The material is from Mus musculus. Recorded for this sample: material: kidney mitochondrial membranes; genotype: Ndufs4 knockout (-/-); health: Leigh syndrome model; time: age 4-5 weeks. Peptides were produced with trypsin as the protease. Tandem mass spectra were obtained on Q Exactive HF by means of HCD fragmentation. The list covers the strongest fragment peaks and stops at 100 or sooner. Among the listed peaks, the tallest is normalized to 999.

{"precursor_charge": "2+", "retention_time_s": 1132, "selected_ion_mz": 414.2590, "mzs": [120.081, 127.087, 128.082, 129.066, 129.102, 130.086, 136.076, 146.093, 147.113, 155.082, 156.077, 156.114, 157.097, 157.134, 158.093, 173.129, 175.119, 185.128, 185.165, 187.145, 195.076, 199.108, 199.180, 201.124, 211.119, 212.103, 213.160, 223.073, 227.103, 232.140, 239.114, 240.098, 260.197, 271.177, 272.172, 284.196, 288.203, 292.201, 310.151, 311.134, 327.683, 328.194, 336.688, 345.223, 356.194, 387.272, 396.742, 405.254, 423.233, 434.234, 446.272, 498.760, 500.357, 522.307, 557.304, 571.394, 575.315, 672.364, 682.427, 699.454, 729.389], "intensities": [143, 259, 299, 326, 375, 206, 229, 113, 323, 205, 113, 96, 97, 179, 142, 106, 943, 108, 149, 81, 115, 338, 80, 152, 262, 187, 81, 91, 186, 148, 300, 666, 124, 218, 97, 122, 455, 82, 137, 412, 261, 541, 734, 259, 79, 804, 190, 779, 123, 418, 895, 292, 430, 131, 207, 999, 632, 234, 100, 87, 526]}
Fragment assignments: 158.09 y1-NH3, 175.12 y1, 239.11 b2-H2O, 240.10 b2-NH3, 271.18 y2-NH3, 284.20 ALV internal, 288.20 y2, 310.15 b3-H2O, 311.13 b3-NH3, 387.27 y3, 405.25 parent-H2O²⁺, 423.23 b4-H2O, 500.36 y4, 522.31 b5-H2O, 571.39 y5, 682.43 y6-NH3, 699.45 y6
Rank 1: QQALVIR, probability 0.99
Mods: none; Elemental formula: C36H66N12O10; Error: +1.2 ppm; Intensity explained: 39%; Residues the ladder does not order: none